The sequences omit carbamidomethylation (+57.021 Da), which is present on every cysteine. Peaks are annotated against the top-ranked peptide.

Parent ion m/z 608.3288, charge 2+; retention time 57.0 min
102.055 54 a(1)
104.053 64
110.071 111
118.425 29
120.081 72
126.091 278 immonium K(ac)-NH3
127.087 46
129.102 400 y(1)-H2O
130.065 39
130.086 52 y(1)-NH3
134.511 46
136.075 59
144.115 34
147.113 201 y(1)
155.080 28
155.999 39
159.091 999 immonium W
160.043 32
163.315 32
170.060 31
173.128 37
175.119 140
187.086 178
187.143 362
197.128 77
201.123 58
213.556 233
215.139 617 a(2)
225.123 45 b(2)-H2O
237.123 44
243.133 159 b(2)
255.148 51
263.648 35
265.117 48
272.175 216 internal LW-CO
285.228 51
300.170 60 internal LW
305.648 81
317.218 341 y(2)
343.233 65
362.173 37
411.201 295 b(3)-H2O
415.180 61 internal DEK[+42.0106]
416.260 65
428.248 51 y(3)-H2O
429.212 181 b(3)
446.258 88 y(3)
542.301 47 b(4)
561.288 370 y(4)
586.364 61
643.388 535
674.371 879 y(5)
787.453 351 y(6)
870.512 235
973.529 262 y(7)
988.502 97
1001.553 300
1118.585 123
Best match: ELWIIDEK[+42.0106]K - 90%
Mods: acetylation on K8
Chemical formula: C57H90N12O17
Mass error: -9.6 ppm
Backbone bonds with an ion: 7 of 8
Protein match: Electron transfer flavoprotein-ubiquinone oxidoreductase, mitochondrial (Etfdh, Q921G7)
Location: 276-284
Organism: Mus musculus
Precursor neutral mass: 1214.643 Da

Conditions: The sample material stems from Mus musculus. Muscle protein reduced (DTT), alkylated (IAA), trypsin-digested; acetyl-lysine peptides enriched with PTMScan immunoaffinity beads, C18 cleanup; one-hour gradient on Q Exactive HF, technical duplicates. Sample details: genotype: PABPN1 knockdown (shRNA); extract: acetyl-lysine peptide enrichment. Digestion: trypsin.